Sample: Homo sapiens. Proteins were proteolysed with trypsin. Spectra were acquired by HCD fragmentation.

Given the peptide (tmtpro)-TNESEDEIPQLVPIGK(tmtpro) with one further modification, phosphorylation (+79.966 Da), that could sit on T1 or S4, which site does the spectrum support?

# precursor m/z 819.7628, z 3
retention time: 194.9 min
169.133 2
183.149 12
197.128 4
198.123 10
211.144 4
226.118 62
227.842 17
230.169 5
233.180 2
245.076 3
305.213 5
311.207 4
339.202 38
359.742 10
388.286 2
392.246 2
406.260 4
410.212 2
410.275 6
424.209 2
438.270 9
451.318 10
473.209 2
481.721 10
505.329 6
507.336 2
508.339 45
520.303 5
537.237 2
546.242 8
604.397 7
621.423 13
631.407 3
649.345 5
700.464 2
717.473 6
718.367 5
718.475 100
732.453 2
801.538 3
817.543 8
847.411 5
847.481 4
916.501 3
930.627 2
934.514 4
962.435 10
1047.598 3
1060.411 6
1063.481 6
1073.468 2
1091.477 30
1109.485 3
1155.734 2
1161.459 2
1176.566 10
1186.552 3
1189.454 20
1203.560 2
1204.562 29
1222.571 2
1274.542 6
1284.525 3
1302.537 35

S4 is the site: (tmtpro)-TNES(ph)EDEIPQLVPIGK(tmtpro). The ions b1 at 406.260, b2 at 520.303 and b3 at 649.345 fit S4 and not T1.

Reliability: 0.99
Peak identities: y1 451.32; y2 508.34; y3 621.42; y4 718.48; y4(2+) 359.74; y5 817.54; y6 930.63; y8 1155.73; b1 406.26; b2 520.30; b3 649.35; b6 1060.41; b7 1189.45; b8 1302.54; y3-17 604.40; y4-18 700.46; b4-98 718.37; b5-98 847.41; b6-98 962.44; b7-98 1091.48; b8-98 1204.56; b8-18 1284.53; a7 1161.46; a8 1274.54; int(VP-28) 169.13; int(IP-28) 183.15; int(VP) 197.13; int(PQ-28) 198.12; int(IP) 211.14; int(PQ) 226.12; int(ED) 245.08; int(IPQ) 339.20; int(PQLV) 438.27; intact tag 305.21